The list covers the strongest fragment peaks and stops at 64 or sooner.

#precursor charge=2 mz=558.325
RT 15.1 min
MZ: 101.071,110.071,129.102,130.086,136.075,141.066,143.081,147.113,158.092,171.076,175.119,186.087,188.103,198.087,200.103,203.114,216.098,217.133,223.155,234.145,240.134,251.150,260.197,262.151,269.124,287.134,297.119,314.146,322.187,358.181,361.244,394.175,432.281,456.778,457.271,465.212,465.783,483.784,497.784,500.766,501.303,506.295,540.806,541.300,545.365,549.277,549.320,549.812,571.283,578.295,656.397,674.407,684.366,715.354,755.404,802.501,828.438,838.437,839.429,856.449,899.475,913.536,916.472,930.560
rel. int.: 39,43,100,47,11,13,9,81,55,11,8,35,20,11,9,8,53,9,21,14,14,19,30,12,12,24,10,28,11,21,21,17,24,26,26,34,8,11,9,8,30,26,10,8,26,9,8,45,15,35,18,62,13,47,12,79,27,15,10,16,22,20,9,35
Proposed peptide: NAQKEIATLK
Estimated probability: 99%
Not ruled out: none close
PTMs: none
Elemental formula: C48H86N14O16
Monoisotopic mass: 1114.6346 Da
Intensity explained: 61%
Bonds covered: 9 of 9
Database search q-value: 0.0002
Source protein: Nucleoprotein TPR (TPR, P12270)
Observed mass: 1114.635 Da
Annotated peaks: imm Q = 101.07 | y1-H2O = 129.10 | y1-NH3 = 130.09 | y1 = 147.11 | a2 = 158.09 | b2 = 186.09 | AQ internal = 200.10 | y2 = 260.20 | b3-NH3 = 297.12 | b3 = 314.15 | y3 = 361.24 | y4 = 432.28 | y8-H2O^2 = 456.78 | y8-NH3^2 = 457.27 | y8^2 = 465.78 | y9^2 = 501.30 | y5 = 545.37 | parent-H2O^2 = 549.32 | parent-NH3^2 = 549.81 | b5 = 571.28 | y6-H2O = 656.40 | y6 = 674.41 | b6 = 684.37 | b7 = 755.40 | y7 = 802.50 | b8-H2O = 838.44 | b8-NH3 = 839.43 | b8 = 856.45 | y8-NH3 = 913.54 | y8 = 930.56

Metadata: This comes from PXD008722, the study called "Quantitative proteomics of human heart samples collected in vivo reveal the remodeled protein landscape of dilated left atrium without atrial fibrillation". Sample: Homo sapiens. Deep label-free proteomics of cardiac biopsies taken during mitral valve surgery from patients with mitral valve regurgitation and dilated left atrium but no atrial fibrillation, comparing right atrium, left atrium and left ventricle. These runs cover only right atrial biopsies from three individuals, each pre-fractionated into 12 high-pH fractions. The sample: material: right atrium biopsy; clinical group: mitral valve regurgitation; fraction: 9. Peptides were generated by digestion with trypsin. Spectra from Q Exactive, fragmentation method HCD.